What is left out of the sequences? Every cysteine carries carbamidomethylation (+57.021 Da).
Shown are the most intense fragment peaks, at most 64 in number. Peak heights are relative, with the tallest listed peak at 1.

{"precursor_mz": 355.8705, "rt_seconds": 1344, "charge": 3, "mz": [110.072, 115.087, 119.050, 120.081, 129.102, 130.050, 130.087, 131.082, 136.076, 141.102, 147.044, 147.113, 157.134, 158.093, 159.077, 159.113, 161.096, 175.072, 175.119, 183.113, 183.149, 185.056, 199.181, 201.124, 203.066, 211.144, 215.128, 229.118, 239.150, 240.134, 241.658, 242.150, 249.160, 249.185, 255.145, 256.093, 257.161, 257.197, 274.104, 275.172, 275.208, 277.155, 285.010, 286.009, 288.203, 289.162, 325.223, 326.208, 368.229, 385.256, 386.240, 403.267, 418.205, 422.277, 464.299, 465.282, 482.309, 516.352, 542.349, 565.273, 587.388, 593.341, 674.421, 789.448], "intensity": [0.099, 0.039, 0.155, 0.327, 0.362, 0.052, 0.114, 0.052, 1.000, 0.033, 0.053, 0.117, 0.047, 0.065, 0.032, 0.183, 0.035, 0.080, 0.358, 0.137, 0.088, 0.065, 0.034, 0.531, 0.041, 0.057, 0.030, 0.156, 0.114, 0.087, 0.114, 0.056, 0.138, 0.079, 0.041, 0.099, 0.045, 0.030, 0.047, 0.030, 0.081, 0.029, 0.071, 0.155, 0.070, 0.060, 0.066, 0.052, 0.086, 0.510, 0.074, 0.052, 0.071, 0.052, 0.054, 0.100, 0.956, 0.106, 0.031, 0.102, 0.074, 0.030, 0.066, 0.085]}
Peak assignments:
| m/z | ion |
|---|---|
| 147.113 | y(1) |
| 275.208 | y(2) |
| 403.267 | y(3) |
| 516.352 | y(4) |
| 587.388 | y(5) |
| 674.421 | y(6) |
| 789.448 | y(7) |
| 277.155 | b(2) |
| 129.102 | y(1)-H2O |
| 130.087 | y(1)-NH3 |
| 257.197 | y(2)-H2O |
| 385.256 | y(3)-H2O |
| 386.240 | y(3)-NH3 |
| 249.160 | a(2) |
| 256.093 | int DSA-H2O |
| 274.104 | int DSA |
| 136.076 | Y immonium |
Match: YLDSALQKK (0.99)
Modifications: none | Theoretical neutral mass: 1064.5866 Da | Explained intensity: 36% | From protein: Chloride intracellular channel protein 3 (Clic3, Q9D7P7) | Protein positions: 206-214 | Species: Mus musculus | Neutral mass: 1064.590 Da | Residues whose order the peaks leave open: Y1-L2

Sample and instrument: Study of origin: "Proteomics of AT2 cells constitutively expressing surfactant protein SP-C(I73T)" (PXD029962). The sample was taken from Mus musculus. Experimental condition: strain: C57BL/6J; material: isolated lung alveolar type 2 cells; genotype: wild type (WT/CreERT). The proteins were cleaved with trypsin. These are HCD spectra acquired on Q Exactive HF.